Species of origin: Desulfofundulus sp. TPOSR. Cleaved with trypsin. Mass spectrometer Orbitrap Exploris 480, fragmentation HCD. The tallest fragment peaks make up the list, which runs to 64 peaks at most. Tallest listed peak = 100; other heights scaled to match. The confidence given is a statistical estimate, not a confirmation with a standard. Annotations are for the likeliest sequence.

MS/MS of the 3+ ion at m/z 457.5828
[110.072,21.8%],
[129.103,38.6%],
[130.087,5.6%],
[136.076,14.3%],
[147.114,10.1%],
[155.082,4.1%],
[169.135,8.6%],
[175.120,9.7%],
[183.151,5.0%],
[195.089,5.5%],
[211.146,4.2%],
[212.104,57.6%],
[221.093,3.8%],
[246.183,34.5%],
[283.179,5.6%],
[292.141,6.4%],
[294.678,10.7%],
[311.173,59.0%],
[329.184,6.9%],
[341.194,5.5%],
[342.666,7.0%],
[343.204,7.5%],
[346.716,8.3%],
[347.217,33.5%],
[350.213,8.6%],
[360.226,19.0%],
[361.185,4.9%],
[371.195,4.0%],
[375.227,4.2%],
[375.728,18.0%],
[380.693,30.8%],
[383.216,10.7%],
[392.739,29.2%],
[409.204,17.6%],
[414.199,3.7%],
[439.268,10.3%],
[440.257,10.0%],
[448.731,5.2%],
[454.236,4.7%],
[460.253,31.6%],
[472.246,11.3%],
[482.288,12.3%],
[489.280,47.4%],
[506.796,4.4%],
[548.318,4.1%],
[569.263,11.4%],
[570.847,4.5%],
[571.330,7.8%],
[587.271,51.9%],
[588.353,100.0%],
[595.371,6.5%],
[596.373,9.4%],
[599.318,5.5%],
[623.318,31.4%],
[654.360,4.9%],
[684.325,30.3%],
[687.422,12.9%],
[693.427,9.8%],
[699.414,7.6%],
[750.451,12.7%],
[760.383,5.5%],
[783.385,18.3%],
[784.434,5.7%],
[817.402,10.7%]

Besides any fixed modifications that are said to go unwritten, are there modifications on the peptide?
No modification to report.

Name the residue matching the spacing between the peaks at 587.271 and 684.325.
Gap 97.054: proline (P), residue mass 97.053.

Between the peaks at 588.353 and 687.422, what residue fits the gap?
The gap is 99.069, which matches valine (V), residue mass 99.068.

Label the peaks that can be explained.
- y1 +K, 147.11
- y4 +GRE, 489.28
- y5 +V, 588.35
- y5^2+, 294.68
- y6 +V, 687.42
- y7^2+ +P, 392.74
- y9^2+ +LD, 506.80
- y10^2+ +K, 570.85
- b4, 472.25
- b5 +D, 587.27
- b6 +P, 684.33
- b6^2+, 342.67
- b7 +V, 783.39
- y1-18, 129.10
- y1-17, 130.09
- y5-17, 571.33
- b4-18, 454.24
- b5-18, 569.26

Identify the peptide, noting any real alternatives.
DDKLDPVVGREK
Chance of being right: 99%
Also possible: none

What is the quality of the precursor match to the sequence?
The calculated m/z equals 457.5807; accordingly, the error equals +4.7 ppm.